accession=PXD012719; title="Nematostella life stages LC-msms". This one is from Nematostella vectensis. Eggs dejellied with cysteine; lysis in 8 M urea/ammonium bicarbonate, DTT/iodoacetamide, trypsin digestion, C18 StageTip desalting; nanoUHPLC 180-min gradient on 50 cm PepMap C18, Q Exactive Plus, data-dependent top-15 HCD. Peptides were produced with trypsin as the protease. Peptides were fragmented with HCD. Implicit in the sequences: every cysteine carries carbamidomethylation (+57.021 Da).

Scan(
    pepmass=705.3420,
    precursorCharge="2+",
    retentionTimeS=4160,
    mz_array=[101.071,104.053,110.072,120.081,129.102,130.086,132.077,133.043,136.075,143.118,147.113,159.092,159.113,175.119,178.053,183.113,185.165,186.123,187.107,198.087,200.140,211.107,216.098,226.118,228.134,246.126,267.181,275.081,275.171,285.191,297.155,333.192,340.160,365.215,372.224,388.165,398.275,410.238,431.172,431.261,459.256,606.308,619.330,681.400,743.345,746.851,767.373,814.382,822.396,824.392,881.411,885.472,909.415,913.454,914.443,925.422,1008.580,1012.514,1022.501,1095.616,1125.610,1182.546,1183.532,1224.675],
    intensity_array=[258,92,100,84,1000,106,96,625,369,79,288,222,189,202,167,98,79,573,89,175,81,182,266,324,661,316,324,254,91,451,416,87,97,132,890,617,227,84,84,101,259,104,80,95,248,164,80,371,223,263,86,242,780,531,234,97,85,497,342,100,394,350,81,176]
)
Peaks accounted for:
m/z 147.113: y1
m/z 275.171: y2
m/z 372.224: y3
m/z 459.256: y4
m/z 822.396: y7
m/z 1182.546: y10
m/z 228.134: b2
m/z 388.165: b3
m/z 129.102: y1-H2O
m/z 130.086: y1-NH3
m/z 211.107: b2-NH3
m/z 200.140: a2
m/z 101.071: Q immonium
m/z 120.081: F immonium
m/z 133.043: C(cam) immonium
Candidates, best first:
- INCLSTDFSPQK (confidence 0.99)
Mods: only the fixed ones; Molecular formula: C60H96N16O21S; Intensity explained: 35%; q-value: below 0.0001; Protein match: Grh/CP2 DB domain-containing protein (NEMVEDRAFT_v1g95157, A7RVP2)